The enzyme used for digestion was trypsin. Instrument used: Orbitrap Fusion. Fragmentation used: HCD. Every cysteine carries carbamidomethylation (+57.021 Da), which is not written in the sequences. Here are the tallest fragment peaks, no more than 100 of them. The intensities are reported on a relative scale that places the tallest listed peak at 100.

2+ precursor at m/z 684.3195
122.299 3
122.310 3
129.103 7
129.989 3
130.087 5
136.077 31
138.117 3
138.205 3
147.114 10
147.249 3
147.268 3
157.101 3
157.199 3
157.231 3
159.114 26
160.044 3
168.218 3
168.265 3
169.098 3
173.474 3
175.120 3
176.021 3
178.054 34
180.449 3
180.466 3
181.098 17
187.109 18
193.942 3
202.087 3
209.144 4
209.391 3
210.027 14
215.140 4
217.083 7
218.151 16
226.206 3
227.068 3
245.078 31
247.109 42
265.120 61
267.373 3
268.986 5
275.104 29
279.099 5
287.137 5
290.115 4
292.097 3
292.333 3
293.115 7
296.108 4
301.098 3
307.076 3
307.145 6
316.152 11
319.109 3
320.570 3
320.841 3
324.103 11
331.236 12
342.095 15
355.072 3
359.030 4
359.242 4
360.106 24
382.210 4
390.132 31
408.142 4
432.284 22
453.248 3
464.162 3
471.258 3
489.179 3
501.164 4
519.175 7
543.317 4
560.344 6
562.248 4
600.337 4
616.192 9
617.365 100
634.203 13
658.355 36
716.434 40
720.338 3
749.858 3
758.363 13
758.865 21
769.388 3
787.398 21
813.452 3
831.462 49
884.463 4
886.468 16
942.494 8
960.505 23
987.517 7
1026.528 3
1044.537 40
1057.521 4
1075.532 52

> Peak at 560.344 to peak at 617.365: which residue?
The match is glycine (G): gap 57.021, residue mass 57.021.

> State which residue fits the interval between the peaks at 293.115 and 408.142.
Gap of 115.027 observed, consistent with residue mass 115.027 for aspartate (D).

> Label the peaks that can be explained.
  147.114 y1
  218.151 y2
  331.236 y3
  432.284 y4
  560.344 y5
  617.365 y6
  716.434 y7
  831.462 y8
  960.505 y9
  1075.532 y10
  293.115 b2
  408.142 b3
  129.103 y1-H2O
  130.087 y1-NH3
  543.317 y5-NH3
  600.337 y6-NH3
  813.452 y8-H2O
  942.494 y9-H2O
  1057.521 y10-H2O
  275.104 b2-H2O
  390.132 b3-H2O
  519.175 b4-H2O
  634.203 b5-H2O
  265.120 a2
  215.140 internal-TL
  217.083 internal-DE-CO
  227.068 internal-DE-H2O
  245.078 internal-DE
  279.099 internal-YD
  287.137 internal-GQT
  342.095 internal-DED-H2O
  360.106 internal-DED
  136.077 Imm-Y

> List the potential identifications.
EYDEDVGQTLAK
Conf.: 99%

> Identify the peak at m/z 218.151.
m/z 218.151 = y2; the last 2 residues (AK), charge 1+.

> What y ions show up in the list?
y1, y2, y3, y4, y5, y6, y7, y8, y9 and y10.